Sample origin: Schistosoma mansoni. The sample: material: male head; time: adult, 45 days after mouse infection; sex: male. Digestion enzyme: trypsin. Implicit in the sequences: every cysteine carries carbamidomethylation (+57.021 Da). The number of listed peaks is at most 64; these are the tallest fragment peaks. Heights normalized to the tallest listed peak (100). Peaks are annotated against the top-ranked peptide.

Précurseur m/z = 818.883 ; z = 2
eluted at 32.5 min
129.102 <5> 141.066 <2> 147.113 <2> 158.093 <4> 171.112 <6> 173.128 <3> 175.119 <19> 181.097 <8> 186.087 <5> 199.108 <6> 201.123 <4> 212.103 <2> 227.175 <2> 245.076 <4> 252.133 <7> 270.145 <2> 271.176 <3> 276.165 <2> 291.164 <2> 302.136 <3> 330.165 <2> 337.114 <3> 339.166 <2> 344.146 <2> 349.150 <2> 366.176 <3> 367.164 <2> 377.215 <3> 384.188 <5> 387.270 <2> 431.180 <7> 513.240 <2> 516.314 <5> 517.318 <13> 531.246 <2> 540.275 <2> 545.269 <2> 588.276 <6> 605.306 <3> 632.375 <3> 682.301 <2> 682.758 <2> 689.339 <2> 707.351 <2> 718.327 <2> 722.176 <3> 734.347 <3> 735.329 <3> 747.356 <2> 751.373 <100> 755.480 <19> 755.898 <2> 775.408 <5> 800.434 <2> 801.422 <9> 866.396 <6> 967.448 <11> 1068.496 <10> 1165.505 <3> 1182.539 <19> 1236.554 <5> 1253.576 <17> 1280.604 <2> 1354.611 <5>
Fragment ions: {"158.093": "a(2)", "171.112": "internal-PT-CO", "175.119": "y(1)", "181.097": "internal-PT-H2O", "186.087": "b(2)", "199.108": "internal-PT", "212.103": "internal-NP", "252.133": "internal-PTA-H2O", "270.145": "internal-PTA", "276.165": "y(2)", "366.176": "b(4)-H2O", "367.164": "b(4)-NH3", "377.215": "y(3)", "384.188": "b(4)", "540.275": "y(4)", "734.347": "y(6)-NH3", "751.373": "y(6)", "866.396": "y(7)", "967.448": "y(8)", "1068.496": "y(9)", "1165.505": "y(10)-NH3", "1182.539": "y(10)", "1236.554": "y(11)-NH3", "1253.576": "y(11)", "1354.611": "y(12)"}
Peptide: ANPTANTTDPNYTTR
Confidence: confident
Monoisotopic mass: 1635.7489 Da
Intensity explained: 64%
Cleavages seen: 12 of 14
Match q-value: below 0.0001
Protein match: 3'(2'),5'-bisphosphate nucleotidase 1 (G4V7H0)
Protein positions: 152-166
Order not fixed by the main ion series: A1-N2, P10-N11